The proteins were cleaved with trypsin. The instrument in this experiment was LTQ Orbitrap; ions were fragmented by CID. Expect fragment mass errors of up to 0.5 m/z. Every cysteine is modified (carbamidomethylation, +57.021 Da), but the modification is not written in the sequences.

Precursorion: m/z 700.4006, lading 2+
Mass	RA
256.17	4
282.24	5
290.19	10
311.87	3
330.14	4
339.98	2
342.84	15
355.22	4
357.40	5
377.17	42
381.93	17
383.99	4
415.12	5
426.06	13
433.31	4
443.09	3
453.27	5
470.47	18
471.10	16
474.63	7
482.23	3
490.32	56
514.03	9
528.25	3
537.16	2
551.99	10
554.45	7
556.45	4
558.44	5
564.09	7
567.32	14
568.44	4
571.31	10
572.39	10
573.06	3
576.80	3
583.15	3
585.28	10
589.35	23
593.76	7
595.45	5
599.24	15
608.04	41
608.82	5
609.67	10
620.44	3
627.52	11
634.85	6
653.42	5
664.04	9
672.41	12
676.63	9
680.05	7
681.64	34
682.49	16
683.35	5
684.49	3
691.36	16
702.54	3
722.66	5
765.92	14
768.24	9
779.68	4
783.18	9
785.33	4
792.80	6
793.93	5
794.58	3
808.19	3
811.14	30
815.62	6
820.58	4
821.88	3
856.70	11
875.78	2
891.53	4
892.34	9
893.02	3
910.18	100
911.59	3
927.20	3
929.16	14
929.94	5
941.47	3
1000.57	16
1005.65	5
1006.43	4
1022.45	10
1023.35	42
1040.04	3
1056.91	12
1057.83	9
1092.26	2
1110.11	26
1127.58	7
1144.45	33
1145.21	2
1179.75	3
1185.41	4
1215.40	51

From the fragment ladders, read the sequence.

The neutral mass of the precursor (m/z 700.4006, 2+) is 1398.787 Da.

Reading the y ions from the C-terminus, with water plus a proton (19.018) as the start:
y ion 377.17: +358.15 = an unassigned stretch
y ion 490.32: +113.15 = L/I
y ion 589.35: +99.03 = V
y ion 929.16: +339.81 = an unassigned stretch
y ion 1000.57: +71.41 = A
y ion 1144.45: +143.88 = a gap that could be G + S
y ion 1215.40: +70.95 = A
From the final y ion to the whole peptide (MH+): 184.39 = a gap that could be A + L/I, or P + S

b ladder, read from the N-terminal end, beginning with a proton (1.007):
b ion 342.84: +341.83 = a gap that could be R + W
b ion 471.10: +128.26 = a gap that could be K/Q, or A + G
b ion 585.28: +114.18 = N
b ion 811.14: +225.86 = a gap that could be E + P, or L/I + L/I
b ion 910.18: +99.04 = V
b ion 1023.35: +113.17 = L/I
The gap from the last b ion to the whole peptide (MH+, less water) is 358.43, which corresponds to an unassigned stretch

The complement of y 1144.45 lies 86.49 from b 342.84: S
The complement of y 1000.57 lies 57.39 from b 342.84: G

The steps fix <gap 184.39>ASGAN<gap 225.86>VL<gap 358.15>, where a mass stands for residues that they leave open. L stands for leucine or isoleucine, which have the same mass.

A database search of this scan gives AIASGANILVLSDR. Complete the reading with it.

AI accounts for the 184.39 gap (calc. 184.121).
IL accounts for the 225.86 gap (calc. 226.168).
SDR accounts for the 358.15 gap (calc. 358.160).
Its calculated mass is 1398.783 Da, and the precursor gives 1398.787.

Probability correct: 0.99
Matched peaks:
mz,ion
910.18,b10
490.32,y4
1215.40,y12
1023.35,b11
377.17,y3
608.04,y12^2+
1144.45,y11
811.14,b9
589.35,y5
381.93,b5-18
691.36,parent-18^2+
1000.57,y9
471.10,b6
342.84,b4
929.16,y8
585.28,b7
892.34,b10-18
443.09,a6